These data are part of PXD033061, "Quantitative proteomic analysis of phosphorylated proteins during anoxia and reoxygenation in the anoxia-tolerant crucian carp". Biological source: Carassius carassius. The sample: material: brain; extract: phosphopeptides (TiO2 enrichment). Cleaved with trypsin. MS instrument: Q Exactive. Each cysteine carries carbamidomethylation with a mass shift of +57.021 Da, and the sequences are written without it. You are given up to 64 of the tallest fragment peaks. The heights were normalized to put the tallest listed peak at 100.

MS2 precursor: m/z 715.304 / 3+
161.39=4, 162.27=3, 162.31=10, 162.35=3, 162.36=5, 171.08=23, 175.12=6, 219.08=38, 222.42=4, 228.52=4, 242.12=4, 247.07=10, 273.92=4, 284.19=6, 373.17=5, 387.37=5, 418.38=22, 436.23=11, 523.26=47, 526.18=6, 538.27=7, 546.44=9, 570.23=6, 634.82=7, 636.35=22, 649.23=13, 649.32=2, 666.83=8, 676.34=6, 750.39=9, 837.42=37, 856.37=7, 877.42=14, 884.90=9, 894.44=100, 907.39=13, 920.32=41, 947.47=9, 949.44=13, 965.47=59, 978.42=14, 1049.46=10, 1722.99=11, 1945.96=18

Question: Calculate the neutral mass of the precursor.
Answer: 2142.890 Da, the result of (m/z minus 1.00728) times 3.

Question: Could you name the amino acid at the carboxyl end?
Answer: Arginine (R).

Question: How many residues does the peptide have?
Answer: A total of 19 residues.

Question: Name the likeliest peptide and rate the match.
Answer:
#1 DMEDKEGDMQAGSNLSFNR: confident

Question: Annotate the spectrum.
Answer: y1+ at 175.12 | y3+ at 436.23 | y4+ at 523.26 | y5+ at 636.35 | y6+ at 750.39 | y7+ at 837.42 | y8+ at 894.44 | y9+ at 965.47 | y16++ at 884.90 | b2+ at 247.07 | b8+ at 920.32 | y8-NH3+ at 877.42 | y9-H2O+ at 947.47 | y10-H2O++ at 538.27 | a2+ at 219.08 | internal EDK at 373.17

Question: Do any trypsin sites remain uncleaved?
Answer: The peptide has 1, after K5.